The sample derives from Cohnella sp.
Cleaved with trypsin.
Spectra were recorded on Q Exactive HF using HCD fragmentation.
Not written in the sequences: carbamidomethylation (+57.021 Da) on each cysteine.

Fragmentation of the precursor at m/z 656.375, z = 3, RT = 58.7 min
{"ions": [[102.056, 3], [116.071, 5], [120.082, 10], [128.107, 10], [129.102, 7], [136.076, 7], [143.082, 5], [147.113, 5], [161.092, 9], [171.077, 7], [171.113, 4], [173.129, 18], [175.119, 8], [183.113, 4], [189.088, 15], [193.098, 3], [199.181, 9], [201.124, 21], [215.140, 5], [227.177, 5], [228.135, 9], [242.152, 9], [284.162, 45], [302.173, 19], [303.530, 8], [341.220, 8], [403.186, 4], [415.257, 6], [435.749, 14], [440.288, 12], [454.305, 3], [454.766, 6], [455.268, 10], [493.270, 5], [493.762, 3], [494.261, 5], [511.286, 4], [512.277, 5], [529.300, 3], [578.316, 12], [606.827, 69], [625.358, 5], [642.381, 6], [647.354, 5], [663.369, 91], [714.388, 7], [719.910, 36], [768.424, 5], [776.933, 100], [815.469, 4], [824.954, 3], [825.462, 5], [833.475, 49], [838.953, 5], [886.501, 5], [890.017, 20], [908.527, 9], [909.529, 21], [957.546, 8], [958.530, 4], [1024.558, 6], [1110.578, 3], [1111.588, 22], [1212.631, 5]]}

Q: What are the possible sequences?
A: STLLNILGGLDRPSAGQVR, probability 0.99

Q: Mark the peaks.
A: a(2) = 161.092, b(2)-18 = 171.077, int LG = 171.113, y(1) = 175.119, b(2) = 189.088, int LL-28 = 199.181, int TL = 215.140, int LL = 227.177, int LN = 228.135, b(3)-18 = 284.162, b(3) = 302.173, int LLN = 341.220, b(4) = 415.257, y(8)^2 = 435.749, int LLNI = 454.305, b(5)-18 = 511.286, b(5)-17 = 512.277, b(5) = 529.300, y(11)^2 = 578.316, y(12)^2 = 606.827, b(6)-17 = 625.358, b(6) = 642.381, y(13)^2 = 663.369, y(7) = 714.388, y(14)^2 = 719.910, y(15)-17^2 = 768.424, y(15)^2 = 776.933, y(16)-17^2 = 824.954, y(16)-17^2 M+1 = 825.462, y(16)^2 = 833.475, b(17)-17^2 = 838.953, y(17)^2 = 890.017

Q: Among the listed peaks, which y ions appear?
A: y1, y7, y8, y11, y12, y13, y14, y15, y16 and y17.

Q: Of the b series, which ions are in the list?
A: b2, b3, b4, b5 and b6.

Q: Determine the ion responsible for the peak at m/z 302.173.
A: The peak at m/z 302.173 is assigned to b(3), which represents the first 3 residues (STL), charge 1+.